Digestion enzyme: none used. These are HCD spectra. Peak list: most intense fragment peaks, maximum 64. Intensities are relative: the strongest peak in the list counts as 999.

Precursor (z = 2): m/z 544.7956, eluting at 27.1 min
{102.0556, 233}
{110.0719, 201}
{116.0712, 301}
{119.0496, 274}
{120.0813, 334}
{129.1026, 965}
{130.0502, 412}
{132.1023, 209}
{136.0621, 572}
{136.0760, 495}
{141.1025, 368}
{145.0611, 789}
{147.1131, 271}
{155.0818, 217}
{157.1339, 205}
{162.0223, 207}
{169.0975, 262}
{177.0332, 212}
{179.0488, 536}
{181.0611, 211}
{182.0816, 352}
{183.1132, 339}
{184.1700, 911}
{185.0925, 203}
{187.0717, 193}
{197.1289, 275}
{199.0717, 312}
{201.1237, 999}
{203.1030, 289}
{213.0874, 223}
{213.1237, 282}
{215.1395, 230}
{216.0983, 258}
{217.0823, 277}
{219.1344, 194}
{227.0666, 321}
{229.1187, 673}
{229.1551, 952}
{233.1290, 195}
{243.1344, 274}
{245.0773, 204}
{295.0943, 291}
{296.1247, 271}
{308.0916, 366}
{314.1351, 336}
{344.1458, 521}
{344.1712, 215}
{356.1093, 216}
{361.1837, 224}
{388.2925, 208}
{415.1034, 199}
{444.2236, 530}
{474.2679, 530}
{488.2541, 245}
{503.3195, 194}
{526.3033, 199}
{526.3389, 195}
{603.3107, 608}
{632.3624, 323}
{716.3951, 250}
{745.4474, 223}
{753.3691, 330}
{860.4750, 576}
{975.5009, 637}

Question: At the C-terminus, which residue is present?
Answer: Lysine [K].

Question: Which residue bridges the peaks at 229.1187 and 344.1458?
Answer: Observed 115.0271, residue mass 115.0269, matched to aspartate (D).

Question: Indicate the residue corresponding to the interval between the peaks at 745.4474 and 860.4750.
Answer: A gap of 115.0276 fits aspartate (D), residue mass 115.0269.

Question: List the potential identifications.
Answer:
1) IDDLEDKLK	0.99

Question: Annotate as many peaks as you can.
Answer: [(102.0556, "imm. E"), (129.1026, "y(1)-H2O"), (147.1131, "y(1)"), (201.1237, "a(2)"), (229.1187, "b(2)"), (344.1458, "b(3)"), (388.2925, "y(3)"), (488.2541, "y(8)++"), (503.3195, "y(4)"), (632.3624, "y(5)"), (745.4474, "y(6)"), (860.4750, "y(7)"), (975.5009, "y(8)")]

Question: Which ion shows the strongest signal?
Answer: m/z 201.1237 is identified as a(2), representing the first 2 residues (ID), charge 1+, minus CO.

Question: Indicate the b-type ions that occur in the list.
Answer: b2 and b3.